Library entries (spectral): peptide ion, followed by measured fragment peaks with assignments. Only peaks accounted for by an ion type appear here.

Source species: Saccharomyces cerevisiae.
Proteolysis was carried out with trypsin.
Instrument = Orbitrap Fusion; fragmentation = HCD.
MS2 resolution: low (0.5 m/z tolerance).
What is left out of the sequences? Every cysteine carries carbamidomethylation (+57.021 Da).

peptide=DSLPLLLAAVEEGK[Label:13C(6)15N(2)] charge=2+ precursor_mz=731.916
174.98 6% a2
185.02 12% b2-H2O
203.07 15% b2
212.13 18% y2
288.07 6% a3
298.15 32% b3-H2O
316.11 5% b3
323.18 6% y3-H2O
324.13 41% y3-NH3
341.11 10% y3
395.28 5% b4-H2O
413.06 10% b4 or y8++
452.22 7% y4-H2O
470.20 15% y4
508.26 12% b5-H2O
526.33 8% b5
569.22 15% y5
574.50 100% y11++
611.33 5% a6
621.28 6% b6-H2O
631.05 9% y12++
639.31 6% b6
640.28 30% y6
641.30 11% y6 M+1
711.34 54% y7
712.28 18% y7 M+1
807.49 8% y8-NH3
823.43 7% b8
824.41 54% y8
825.36 23% y8 M+1
937.51 57% y9
938.44 21% y9 M+1
1050.49 16% y10
1051.51 8% y10 M+1
1147.66 57% y11
1148.64 39% y11 M+1
ID confidence: high, 99%